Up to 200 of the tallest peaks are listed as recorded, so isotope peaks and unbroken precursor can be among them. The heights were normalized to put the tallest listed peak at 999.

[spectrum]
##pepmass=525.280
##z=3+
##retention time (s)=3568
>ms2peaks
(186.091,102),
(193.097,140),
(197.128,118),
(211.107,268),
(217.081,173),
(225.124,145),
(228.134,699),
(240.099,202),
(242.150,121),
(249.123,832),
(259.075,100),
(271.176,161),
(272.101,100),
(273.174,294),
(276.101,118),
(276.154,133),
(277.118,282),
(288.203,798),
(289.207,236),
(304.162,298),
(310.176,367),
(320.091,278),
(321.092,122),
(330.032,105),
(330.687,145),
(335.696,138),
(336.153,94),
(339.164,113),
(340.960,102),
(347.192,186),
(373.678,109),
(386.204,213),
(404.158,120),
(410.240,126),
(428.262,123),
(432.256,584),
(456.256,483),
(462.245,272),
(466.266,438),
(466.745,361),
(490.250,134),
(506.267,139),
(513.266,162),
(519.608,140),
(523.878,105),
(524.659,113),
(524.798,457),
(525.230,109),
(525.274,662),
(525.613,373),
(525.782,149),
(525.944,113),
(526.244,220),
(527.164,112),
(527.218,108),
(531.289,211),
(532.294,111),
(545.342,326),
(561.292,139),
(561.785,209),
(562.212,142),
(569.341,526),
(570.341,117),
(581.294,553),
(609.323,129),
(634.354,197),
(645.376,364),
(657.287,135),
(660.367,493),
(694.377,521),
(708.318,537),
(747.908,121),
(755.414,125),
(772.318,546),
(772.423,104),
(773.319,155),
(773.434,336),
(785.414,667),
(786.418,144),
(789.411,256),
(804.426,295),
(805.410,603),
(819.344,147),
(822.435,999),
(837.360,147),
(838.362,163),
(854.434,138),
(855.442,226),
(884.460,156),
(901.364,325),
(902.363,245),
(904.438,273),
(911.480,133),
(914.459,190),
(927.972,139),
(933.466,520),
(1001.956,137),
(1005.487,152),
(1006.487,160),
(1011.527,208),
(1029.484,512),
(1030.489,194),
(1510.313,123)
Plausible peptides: {"VREAITDEDLKER": "very strong, 99%"}
Elemental formula: C65H112N20O25
Explained intensity: 28%
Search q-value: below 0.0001
Identified fragments:
- 273.174: y4^2
- 304.162: y2
- 330.687: y5^2
- 335.696: b6^2
- 386.204: y6-H2O^2
- 428.262: a4
- 432.256: y3
- 456.256: b4
- 525.274: precursor^3
- 525.613: precursor^3 13C
- 525.944: precursor^3 13C2
- 545.342: y4
- 569.341: b5
- 570.341: b5 13C
- 660.367: y5
- 785.414: b7
- 786.418: b7 13C
- 789.411: y6
- 904.438: y7
- 914.459: b8
- 1005.487: y8
- 1006.487: y8 13C
- 1029.484: b9
- 1030.489: b9 13C
Probable second peptide in the scan: FEDYM(ox)AEK, 2+, precursor 524.72. Ions: y2 276.154, b2 277.118, y3 347.192, y5 657.287, y6 772.318, y7 901.364

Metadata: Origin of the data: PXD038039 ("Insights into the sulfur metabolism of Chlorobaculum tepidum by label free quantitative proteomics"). The sample originates from Chlorobaculum tepidum TLS. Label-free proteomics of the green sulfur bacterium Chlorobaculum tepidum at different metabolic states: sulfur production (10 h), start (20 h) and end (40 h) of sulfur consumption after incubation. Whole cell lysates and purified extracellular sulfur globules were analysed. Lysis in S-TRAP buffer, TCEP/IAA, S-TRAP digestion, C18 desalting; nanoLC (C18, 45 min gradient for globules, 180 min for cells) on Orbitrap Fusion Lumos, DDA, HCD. Sample conditions: material: whole cell lysate; time: 40 hours post incubation. Digestion of the proteins employed trypsin. Acquired with HCD fragmentation.